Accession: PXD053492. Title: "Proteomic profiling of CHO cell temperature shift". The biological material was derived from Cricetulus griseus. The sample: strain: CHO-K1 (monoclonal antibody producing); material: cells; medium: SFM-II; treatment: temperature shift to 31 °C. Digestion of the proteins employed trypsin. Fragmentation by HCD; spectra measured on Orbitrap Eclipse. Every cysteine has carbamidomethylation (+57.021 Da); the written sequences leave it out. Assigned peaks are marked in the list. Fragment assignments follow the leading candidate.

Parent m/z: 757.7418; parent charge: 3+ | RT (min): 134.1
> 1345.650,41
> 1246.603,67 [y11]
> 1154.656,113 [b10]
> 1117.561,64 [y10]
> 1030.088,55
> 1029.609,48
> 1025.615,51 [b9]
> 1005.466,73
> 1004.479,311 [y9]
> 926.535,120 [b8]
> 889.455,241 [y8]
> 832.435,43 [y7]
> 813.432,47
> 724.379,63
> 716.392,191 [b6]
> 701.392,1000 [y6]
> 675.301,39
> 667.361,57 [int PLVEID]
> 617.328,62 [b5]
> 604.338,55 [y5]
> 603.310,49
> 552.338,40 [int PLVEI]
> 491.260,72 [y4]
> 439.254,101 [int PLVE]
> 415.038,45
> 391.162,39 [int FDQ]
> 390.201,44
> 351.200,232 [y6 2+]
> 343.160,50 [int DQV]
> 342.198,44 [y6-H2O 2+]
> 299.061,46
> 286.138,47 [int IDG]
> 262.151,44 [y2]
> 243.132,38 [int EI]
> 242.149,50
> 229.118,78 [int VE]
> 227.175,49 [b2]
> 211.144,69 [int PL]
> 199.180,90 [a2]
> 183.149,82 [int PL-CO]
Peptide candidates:
1. LLFDQVPLVEIDGMPLTQSR (prob. 0.90)
Modified residues: none; Chemical formula: C102H167N25O31S; Calculated monoisotopic mass: 2270.1981 Da; Bonds covered: 13 of 19